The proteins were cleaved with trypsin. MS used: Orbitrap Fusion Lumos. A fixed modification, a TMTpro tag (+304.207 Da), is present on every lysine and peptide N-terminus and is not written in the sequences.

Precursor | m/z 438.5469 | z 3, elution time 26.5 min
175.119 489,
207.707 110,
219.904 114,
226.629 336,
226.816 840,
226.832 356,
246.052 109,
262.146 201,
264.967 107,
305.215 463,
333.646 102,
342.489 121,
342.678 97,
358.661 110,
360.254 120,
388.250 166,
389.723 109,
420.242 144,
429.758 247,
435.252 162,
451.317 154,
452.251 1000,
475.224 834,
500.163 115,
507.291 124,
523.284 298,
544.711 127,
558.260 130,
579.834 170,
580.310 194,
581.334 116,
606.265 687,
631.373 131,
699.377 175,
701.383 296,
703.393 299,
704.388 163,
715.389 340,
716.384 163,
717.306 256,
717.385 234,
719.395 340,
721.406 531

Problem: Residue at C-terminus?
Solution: That is arginine (R).

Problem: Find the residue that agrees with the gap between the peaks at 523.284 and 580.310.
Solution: The gap amounts to 57.026; the matching residue is glycine (G) at residue mass 57.021.

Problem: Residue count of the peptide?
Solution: A total of 9 residues.

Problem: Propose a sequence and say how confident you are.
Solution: {"M(ox)AGQMGNER": 0.99}

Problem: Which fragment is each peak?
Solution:
y1	175.119
y4	475.224
y5	606.265
b1	452.251
b2	523.284
b3	580.310
y6-NH3	717.306
y6-H2O 2+	358.661
tag ion	305.215

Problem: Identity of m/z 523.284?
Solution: m/z 523.284 is identified as b2, representing the first 2 residues (MA), charge 1+.